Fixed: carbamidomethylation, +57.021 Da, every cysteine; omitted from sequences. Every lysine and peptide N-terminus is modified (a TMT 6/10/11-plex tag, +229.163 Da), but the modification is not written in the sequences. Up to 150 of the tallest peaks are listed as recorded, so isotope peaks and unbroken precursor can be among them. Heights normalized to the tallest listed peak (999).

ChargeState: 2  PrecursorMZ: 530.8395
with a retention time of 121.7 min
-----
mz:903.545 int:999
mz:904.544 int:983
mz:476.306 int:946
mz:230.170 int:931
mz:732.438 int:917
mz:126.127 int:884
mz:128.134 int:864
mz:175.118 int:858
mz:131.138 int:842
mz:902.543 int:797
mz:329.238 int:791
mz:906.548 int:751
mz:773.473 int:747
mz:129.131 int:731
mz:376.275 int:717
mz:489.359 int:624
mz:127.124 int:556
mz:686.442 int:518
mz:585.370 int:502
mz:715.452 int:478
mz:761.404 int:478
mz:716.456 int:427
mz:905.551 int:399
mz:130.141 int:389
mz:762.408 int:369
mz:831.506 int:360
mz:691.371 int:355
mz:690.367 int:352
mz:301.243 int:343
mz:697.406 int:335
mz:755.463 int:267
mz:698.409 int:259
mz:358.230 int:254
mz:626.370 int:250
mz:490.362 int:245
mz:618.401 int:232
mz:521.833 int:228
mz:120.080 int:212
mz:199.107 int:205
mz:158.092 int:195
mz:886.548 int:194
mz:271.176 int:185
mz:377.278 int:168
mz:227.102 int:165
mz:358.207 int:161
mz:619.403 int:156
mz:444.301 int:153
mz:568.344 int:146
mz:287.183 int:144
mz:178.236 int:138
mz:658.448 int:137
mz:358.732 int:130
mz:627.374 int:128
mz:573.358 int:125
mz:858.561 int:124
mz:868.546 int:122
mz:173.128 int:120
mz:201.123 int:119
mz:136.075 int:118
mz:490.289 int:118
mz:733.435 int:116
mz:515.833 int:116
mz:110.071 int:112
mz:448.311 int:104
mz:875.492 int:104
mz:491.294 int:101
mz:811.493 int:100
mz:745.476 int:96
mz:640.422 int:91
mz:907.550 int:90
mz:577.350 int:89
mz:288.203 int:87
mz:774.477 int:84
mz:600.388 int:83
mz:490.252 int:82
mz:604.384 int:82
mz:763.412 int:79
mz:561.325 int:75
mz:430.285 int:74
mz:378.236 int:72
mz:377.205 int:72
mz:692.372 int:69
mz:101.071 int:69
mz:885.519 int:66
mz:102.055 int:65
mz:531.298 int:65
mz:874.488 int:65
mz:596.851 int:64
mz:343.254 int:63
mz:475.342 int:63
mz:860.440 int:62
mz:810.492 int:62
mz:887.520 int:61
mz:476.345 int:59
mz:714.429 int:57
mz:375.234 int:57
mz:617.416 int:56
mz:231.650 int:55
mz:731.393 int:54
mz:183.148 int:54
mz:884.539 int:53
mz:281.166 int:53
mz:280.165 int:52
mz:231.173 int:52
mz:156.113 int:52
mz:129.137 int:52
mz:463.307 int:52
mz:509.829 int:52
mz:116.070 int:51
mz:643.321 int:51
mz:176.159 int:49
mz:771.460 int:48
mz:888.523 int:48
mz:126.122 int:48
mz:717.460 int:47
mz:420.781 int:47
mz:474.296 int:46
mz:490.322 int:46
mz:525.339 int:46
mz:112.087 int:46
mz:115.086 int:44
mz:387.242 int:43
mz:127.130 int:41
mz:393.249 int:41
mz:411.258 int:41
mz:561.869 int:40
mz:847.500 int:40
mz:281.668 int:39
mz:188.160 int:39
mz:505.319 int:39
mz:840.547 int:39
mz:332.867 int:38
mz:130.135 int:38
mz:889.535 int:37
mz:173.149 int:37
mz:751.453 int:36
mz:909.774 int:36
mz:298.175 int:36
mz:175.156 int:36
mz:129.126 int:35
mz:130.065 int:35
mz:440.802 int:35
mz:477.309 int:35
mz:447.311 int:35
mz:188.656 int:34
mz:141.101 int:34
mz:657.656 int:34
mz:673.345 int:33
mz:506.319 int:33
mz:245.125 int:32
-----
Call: VFPLSLR
P(correct): 0.99
Modifications: only the fixed ones | Calculated mass: 1059.6644 Da | Precursor mass error: +0.1 ppm | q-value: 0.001 | Neutral mass: 1059.664 Da | Residues the ladder does not order: none
Assignments:
112.09 → immonium R-NH3
120.08 → immonium F
126.12 → reporter ion
126.13 → reporter ion
127.12 → reporter ion
127.13 → reporter ion
128.13 → reporter ion
129.13 → reporter ion
129.13 → reporter ion
129.14 → reporter ion
130.14 → reporter ion
130.14 → reporter ion
131.14 → reporter ion
158.09 → y1-NH3
175.12 → y1
230.17 → intact tag
231.17 → intact tag 13C
271.18 → y2-NH3
280.17 → int(PLS-H2O)
288.20 → y2
298.18 → int(PLS)
301.24 → a1
329.24 → b1
358.21 → y3-NH3
375.23 → y3
411.26 → int(PLSL)
448.31 → a2
476.31 → b2
477.31 → b2 13C
521.83 → p-H2O++
568.34 → y5-NH3
573.36 → b3
585.37 → y5
658.45 → a4
686.44 → b4
714.43 → y6-H2O
732.44 → y6
733.44 → y6 13C
745.48 → a5
755.46 → b5-H2O
773.47 → b5
774.48 → b5 13C
868.55 → b6-H2O
Probably mixed in: M[+15.9949]IAEALPELK, charge 3, m/z 530.32; its peaks: y1 376.28, y2 489.36, b2 490.29, b3 561.33, y3 618.40, b4 690.37, y4 715.45, b5 761.40, b6 874.49

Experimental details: The sample was sourced from Felis catus. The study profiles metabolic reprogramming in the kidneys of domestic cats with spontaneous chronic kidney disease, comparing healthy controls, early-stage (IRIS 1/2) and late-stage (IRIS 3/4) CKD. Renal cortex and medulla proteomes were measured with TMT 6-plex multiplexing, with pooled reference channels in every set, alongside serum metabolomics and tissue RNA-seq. The sample: material: kidney cortex. Peptides were produced with trypsin as the protease. Acquisition was done on Orbitrap Fusion Lumos.